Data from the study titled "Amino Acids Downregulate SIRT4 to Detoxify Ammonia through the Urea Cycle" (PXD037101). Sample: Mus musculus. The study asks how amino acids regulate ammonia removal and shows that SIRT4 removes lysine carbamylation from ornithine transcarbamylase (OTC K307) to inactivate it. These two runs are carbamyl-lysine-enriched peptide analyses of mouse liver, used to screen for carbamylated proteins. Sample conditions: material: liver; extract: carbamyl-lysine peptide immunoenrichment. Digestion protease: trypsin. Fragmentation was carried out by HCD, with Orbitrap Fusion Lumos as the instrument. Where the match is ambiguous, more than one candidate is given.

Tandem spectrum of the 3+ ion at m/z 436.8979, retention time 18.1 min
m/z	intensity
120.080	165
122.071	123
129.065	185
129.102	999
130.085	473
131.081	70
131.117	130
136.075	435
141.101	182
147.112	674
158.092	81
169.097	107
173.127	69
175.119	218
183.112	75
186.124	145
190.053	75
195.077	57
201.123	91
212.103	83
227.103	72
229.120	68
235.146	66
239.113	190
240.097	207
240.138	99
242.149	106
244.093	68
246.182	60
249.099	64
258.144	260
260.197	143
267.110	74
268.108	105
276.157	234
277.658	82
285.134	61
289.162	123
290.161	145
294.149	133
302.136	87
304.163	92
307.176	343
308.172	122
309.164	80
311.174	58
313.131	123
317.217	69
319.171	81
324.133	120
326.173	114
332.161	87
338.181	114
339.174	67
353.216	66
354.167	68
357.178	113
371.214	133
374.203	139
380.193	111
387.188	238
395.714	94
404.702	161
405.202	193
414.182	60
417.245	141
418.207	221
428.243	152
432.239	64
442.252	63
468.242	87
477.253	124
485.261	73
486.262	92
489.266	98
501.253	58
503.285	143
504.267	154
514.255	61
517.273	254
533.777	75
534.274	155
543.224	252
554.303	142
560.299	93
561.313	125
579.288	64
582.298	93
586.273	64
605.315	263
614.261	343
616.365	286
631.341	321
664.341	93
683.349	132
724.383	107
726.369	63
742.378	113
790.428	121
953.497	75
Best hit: QQVYK(+57.02)TVEEK - fairly confident, 90%
Molecular formula: C57H93N15O20
Calculated monoisotopic mass: 1307.6721 Da
Precursor mass error: -0.2 ppm
Bonds covered: 7 of 9
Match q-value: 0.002
Protein: Trifunctional enzyme subunit alpha, mitochondrial (Hadha, Q8BMS1)
Protein positions: 280-289
Taxon: Mus musculus
Observed mass: 1307.672 Da
Residues whose order the peaks leave open: Q1-V3
What each peak is:
y1-H2O	129.10
y1-NH3	130.09
immonium Y	136.08
y1	147.11
b2-H2O	239.11
b2-NH3	240.10
y2-H2O	258.14
y2	276.16
b3-H2O	338.18
y3-H2O	387.19
y6 2+	395.71
y3	405.20
y7-H2O 2+	468.24
y7 2+	477.25
y4-H2O	486.26
b4-H2O	501.25
y4	504.27
b8 2+	517.27
y9-NH3 2+	582.30
y5	605.32
y6	790.43
y7	953.50